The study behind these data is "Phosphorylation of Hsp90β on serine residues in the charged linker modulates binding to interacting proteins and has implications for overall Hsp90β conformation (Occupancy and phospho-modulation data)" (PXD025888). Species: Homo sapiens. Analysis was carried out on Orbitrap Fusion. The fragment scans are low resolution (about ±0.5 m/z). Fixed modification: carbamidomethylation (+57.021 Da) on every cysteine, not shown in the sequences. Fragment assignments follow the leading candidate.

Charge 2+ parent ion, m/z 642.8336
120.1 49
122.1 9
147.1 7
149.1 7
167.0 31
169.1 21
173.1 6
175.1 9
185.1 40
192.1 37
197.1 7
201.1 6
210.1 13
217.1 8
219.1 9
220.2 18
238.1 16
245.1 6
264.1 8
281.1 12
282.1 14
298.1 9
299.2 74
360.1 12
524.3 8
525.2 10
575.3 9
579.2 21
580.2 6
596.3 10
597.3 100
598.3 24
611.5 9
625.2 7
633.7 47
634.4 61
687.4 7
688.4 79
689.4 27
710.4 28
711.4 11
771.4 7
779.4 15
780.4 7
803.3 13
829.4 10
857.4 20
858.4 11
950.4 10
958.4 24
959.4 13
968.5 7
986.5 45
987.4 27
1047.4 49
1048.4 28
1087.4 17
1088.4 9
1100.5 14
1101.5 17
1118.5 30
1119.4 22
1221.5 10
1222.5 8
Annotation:
m/z 120.1: imm F
m/z 167.0: y1-18
m/z 185.1: y1
m/z 210.1: a2
m/z 220.2: b2-18
m/z 238.1: b2
m/z 281.1: y2-18
m/z 282.1: y2-17
m/z 299.2: y2
m/z 524.3: y8^2+
m/z 575.3: y4
m/z 579.2: b5-18
m/z 597.3: b5
m/z 598.3: b5 iso1
m/z 633.7: prec-18^2+
m/z 688.4: y5
m/z 689.4: y5 iso1
m/z 710.4: b6
m/z 711.4: b6 iso1
m/z 803.3: y6
m/z 829.4: a7
m/z 857.4: b7
m/z 858.4: b7 iso1
m/z 950.4: y7
m/z 958.4: a8
m/z 968.5: b8-18
m/z 986.5: b8
m/z 987.4: b8 iso1
m/z 1047.4: y8
m/z 1048.4: y8 iso1
m/z 1100.5: b9
m/z 1101.5: y9-17
m/z 1118.5: y9
m/z 1119.4: y9 iso1
Possible identities:
  R(+10.01)APFDLFENR(+10.01) - 0.99
Elemental formula: C45[13C]12H85N9[15N]8O16 | Calculated mass: 1283.6526 Da | Precursor mass error: +0.1 ppm | Explained intensity: 73% | Protein's organism: Homo sapiens | Order not shown by the fragments: none